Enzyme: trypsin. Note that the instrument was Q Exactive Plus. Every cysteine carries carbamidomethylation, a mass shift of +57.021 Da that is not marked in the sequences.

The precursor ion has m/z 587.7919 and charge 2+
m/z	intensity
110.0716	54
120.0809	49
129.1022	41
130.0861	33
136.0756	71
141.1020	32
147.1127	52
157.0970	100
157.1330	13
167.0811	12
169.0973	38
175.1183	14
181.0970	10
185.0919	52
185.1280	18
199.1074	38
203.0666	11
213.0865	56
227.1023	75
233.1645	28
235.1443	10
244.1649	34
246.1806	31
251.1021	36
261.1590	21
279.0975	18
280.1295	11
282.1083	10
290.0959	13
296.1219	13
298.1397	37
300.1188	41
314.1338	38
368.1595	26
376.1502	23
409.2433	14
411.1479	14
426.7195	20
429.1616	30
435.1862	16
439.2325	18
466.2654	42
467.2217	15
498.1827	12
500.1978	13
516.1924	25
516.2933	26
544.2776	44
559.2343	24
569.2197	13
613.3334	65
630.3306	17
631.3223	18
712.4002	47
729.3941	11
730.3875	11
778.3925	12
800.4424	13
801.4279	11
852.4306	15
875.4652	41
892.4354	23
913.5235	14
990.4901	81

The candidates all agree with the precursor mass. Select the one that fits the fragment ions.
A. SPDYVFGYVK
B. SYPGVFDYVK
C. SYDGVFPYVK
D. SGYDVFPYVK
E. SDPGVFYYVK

A = SPDYVFGYVK.

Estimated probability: 0.99
Assigned peaks: 120.0809 F immonium, 129.1022 y1-H2O, 130.0861 y1-NH3, 136.0756 Y immonium, 147.1127 y1, 157.0970 a2, 167.0811 b2-H2O, 185.0919 b2, 213.0865 internal PD, 246.1806 y2, 251.1021 internal DY-CO, 279.0975 internal DY, 282.1083 b3-H2O, 300.1188 b3, 368.1595 internal FGY, 376.1502 internal PDY, 409.2433 y3, 466.2654 y4, 544.2776 y9++, 613.3334 y5, 712.4002 y6, 875.4652 y7, 990.4901 y8